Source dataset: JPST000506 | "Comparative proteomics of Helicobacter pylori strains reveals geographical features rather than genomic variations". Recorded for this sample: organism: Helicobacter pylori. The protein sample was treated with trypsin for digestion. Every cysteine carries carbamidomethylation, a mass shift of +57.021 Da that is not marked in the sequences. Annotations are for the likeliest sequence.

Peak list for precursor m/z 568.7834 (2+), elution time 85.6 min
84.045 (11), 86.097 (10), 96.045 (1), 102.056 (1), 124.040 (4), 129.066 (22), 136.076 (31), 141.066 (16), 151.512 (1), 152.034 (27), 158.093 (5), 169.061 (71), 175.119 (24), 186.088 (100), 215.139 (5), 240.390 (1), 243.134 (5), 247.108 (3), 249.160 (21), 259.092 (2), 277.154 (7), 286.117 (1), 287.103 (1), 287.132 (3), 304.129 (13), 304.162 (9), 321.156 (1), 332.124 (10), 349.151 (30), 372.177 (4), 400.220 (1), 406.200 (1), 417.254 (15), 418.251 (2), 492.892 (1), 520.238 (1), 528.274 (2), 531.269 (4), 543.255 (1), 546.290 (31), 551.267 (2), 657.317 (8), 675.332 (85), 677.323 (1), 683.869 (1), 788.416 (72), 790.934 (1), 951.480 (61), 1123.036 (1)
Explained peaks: {"175.119": "y1", "304.162": "y2", "546.290": "y4", "675.332": "y5", "788.416": "y6", "951.480": "y7", "186.088": "b2", "349.151": "b3", "287.132": "y2-NH3", "400.220": "y3-NH3", "528.274": "y4-H2O", "657.317": "y5-H2O", "531.269": "y8-H2O^2", "169.061": "b2-NH3", "332.124": "b3-NH3", "158.093": "a2", "321.156": "a3", "215.139": "int(LE-CO)", "243.134": "int(LE)", "249.160": "int(YL-CO)", "259.092": "int(EE)", "277.154": "int(YL)", "372.177": "int(LEE)", "406.200": "int(YLE)", "84.045": "immonium E-H2O", "86.097": "immonium L/I", "102.056": "immonium E", "136.076": "immonium Y"}
ID: GQYLEEIER
Confidence in the match: 0.99
Mods: none
Chemical formula: C49H77N13O18
Calculated monoisotopic mass: 1135.5510 Da
Error: +1.1 ppm
Explained intensity: 84%
Neutral mass: 1135.552 Da
Order not fixed by the main ion series: G1-Q2, E6-I7